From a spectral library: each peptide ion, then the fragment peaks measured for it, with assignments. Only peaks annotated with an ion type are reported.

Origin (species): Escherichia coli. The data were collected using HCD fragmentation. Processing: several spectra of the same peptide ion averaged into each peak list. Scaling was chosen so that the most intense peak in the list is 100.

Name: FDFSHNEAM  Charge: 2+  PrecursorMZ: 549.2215
221.096 <37> = y2
235.107 <100> = a2
263.102 <79> = b2
315.129 <25> = int. NEA
339.142 <9> = int. SHN
354.158 <11> = int. FSH-H2O
372.167 <19> = int. FSH
381.150 <17> = int. HNE
439.177 <23> = b7++
452.187 <31> = int. HNEA
468.184 <21> = int. SHNE
486.209 <24> = int. FSHN
487.194 <17> = int. DFSH
601.237 <41> = y5
606.267 <16> = a5
634.258 <15> = b5
688.271 <18> = y6
748.302 <29> = b6
818.317 <8> = y7-NH3
835.338 <36> = y7
849.350 <16> = a7
859.339 <9> = b7-H2O
860.326 <9> = b7-NH3
877.346 <79> = b7
920.397 <12> = a8
930.370 <8> = b8-H2O
932.351 <10> = y8-H2O
933.343 <8> = y8-NH3
948.383 <36> = b8
950.366 <34> = y8
Reliability: 0.99

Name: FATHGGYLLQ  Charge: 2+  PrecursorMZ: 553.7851
101.072 <6> = Imm-Q
110.072 <13> = Imm-H
120.081 <13> = Imm-F
130.050 <74> = y1-NH3
136.076 <17> = Imm-Y
147.077 <100> = y1
191.118 <2> = a2
195.088 <3> = int. HG
211.119 <2> = int. TH-CO
219.113 <1> = b2
239.114 <3> = int. TH
243.134 <5> = y2-NH3
252.110 <2> = int. HGG
260.161 <19> = y2
415.173 <4> = int. HGGY
429.225 <4> = a4
439.210 <2> = b4-H2O
457.220 <5> = b4
514.242 <4> = b5
571.263 <9> = b6
706.332 <18> = a7
716.316 <6> = b7-H2O
734.326 <38> = b7
819.416 <13> = a8
829.400 <6> = b8-H2O
847.410 <35> = b8
932.500 <3> = a9
960.495 <5> = b9
Reliability: 0.99

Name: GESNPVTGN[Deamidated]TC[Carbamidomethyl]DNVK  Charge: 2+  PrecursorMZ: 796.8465
129.102 <11> = y1-H2O
130.086 <5> = y1-NH3
147.113 <13> = y1
159.076 <19> = a2
169.134 <39> = int. PV-CO
174.087 <5> = int. SN-CO
187.071 <46> = b2
197.129 <22> = int. PV
202.082 <16> = int. SN
256.093 <9> = b3-H2O
280.166 <3> = int. PVT-H2O
298.176 <11> = int. PVT
311.172 <4> = int. NPV
360.224 <10> = y3
370.136 <18> = b4-H2O
371.121 <4> = b4-NH3
388.146 <8> = b4
468.173 <8> = b5-NH3
475.252 <5> = y4
485.201 <4> = b5
567.242 <9> = b6-NH3
584.269 <5> = b6
594.274 <10> = y11-H2O++
603.278 <45> = y11++
635.283 <11> = y5
736.329 <37> = y6
851.352 <23> = y7
908.379 <66> = y8
991.416 <5> = y9-H2O
1009.427 <100> = y9
1108.494 <19> = y10
1187.537 <5> = y11-H2O
1205.549 <75> = y11
Reliability: 0.99

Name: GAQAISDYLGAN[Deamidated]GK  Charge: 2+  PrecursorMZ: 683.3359
101.072 <9> = a2
129.066 <3> = b2
129.102 <19> = y1-H2O
130.087 <7> = y1-NH3
136.076 <100> = Imm-Y
147.113 <14> = y1
186.124 <3> = y2-H2O
204.135 <2> = y2
257.125 <6> = b3
300.167 <2> = a4
319.162 <3> = y3
328.161 <5> = b4
390.203 <2> = y4
447.221 <4> = y5
560.309 <2> = y6
723.381 <2> = y7
901.438 <2> = b9-H2O
925.426 <7> = y9
1038.514 <3> = y10
1109.559 <2> = y11
Reliability: 0.99